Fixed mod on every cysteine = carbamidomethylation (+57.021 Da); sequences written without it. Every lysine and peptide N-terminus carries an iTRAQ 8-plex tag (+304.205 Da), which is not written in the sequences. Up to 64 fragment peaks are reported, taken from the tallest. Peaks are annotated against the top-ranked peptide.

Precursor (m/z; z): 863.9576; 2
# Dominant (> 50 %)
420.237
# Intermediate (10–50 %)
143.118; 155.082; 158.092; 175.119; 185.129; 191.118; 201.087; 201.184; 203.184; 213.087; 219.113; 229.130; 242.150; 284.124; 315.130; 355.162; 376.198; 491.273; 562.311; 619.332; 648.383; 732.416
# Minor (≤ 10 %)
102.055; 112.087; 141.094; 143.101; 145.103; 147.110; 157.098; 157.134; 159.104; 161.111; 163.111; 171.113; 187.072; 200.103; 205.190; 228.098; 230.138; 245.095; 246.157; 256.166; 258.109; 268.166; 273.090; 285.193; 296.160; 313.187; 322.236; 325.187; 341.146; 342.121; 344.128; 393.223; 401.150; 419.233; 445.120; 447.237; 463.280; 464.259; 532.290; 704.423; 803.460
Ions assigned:
102.055  imm. E
112.087  imm. R-NH3
143.118  int(GI-CO)
157.134  int(IA-CO)
158.092  y(1)-NH3
171.113  int(GI)
175.119  y(1)
185.129  int(IA)
191.118  int(AF-CO)
200.103  int(AAG)
201.087  int(EA)
219.113  int(AF)
229.130  y(2)-NH3
242.150  int(AGI)
246.157  y(2)
256.166  int(AIA)
313.187  int(AAGI)
376.198  y(3)-NH3
393.223  y(3)
420.237  b(1)
447.237  y(4)-NH3
463.280  a(2)
464.259  y(4)
491.273  b(2)
562.311  b(3)
619.332  b(4)
648.383  y(6)
704.423  a(5)
732.416  b(5)
803.460  b(6)
Peptide: DAAGIAM(ox)EAIAFAR
Probability: 99%
PTMs: oxidation on M7
Theoretical neutral mass: 1725.9027 Da
Mass error: -1.2 ppm
Explained intensity: 63%
Residues whose order the peaks leave open: M7-E8, A9-I10

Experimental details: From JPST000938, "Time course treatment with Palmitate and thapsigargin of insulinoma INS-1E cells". Sample from Rattus rattus. Sample details: material: INS-1E insulinoma cells; strain: INS-1E. Cleaved with trypsin. The measurements used LTQ Orbitrap Velos as the mass spectrometer and HCD for fragmentation.